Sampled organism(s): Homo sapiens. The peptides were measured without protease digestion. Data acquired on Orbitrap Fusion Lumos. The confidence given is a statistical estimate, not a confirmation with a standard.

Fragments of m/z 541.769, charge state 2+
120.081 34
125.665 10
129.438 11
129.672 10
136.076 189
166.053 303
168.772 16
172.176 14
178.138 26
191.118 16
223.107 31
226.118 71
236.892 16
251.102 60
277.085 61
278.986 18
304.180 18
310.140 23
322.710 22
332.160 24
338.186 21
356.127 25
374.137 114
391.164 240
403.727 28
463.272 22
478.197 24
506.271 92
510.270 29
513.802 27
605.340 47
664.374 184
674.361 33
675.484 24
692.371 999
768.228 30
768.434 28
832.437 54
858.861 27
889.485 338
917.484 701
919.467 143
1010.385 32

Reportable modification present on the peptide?
Yes, record oxidation on M9.

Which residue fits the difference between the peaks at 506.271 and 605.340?
The gap is 99.069, which matches valine (V), residue mass 99.068.

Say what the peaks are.
166.053 (y(1) +M(+15.99)); 391.164 (y(3) +PQ); 478.197 (y(4) +S); 832.437 (y(7) +VRV); 919.467 (y(8) +S); 251.102 (b(2) +YS); 506.271 (b(4) +VR); 605.340 (b(5) +V); 692.371 (b(6) +S); 917.484 (b(8) +PQ); 277.085 (y(2)-NH3); 374.137 (y(3)-NH3); 768.434 (y(7)-CH4SO); 332.160 (b(3)-H2O); 674.361 (b(6)-H2O); 223.107 (a(2)); 664.374 (a(6)); 889.485 (a(8)); 226.118 (int(PQ)); 136.076 (immonium Y)

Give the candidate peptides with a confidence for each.
* YSVRVSPQM(+15.99) 99%

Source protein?
RNA 3'-terminal phosphate cyclase-like protein (RCL1, Q9Y2P8), residues 196 to 204.

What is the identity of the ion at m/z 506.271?
The peak at m/z 506.271 is assigned to b(4), which represents the first 4 residues (YSVR), charge 1+.

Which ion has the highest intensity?
That's b(6) at m/z 692.371, in other words the first 6 residues (YSVRVS), charge 1+.

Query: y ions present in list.
y1, y3, y4, y7 and y8.